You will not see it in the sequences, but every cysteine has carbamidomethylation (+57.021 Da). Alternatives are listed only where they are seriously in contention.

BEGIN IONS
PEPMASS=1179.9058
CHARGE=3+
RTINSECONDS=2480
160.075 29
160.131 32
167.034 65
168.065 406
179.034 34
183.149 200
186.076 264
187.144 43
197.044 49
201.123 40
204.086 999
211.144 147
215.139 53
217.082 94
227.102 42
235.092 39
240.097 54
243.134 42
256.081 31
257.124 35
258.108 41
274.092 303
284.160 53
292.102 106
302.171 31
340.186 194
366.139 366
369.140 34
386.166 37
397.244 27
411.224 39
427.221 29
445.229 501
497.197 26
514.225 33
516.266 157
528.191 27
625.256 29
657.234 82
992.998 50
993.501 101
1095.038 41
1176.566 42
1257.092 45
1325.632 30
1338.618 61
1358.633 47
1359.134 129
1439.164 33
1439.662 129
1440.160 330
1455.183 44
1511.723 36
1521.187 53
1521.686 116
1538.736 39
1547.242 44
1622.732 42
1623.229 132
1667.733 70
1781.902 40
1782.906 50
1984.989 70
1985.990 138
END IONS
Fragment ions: 445.23: y4; 516.27: y5; 217.08: y2-H2O; 215.14: b2; 284.16: b3-H2O; 187.14: a2; 235.09: y2; 302.17: b3; 427.22: y4-H2O; 397.24: b4-H2O
Plausible peptides: {"TLSLPELEQQQEQQQEQQQEQVQMLAPLES": "60%"}
Measured neutral mass: 3536.696 Da

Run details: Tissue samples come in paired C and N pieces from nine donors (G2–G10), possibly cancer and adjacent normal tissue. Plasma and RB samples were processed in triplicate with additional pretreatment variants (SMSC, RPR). Sample conditions: material: plasma. Peptides were produced with trypsin as the protease. How were the ions fragmented? By HCD.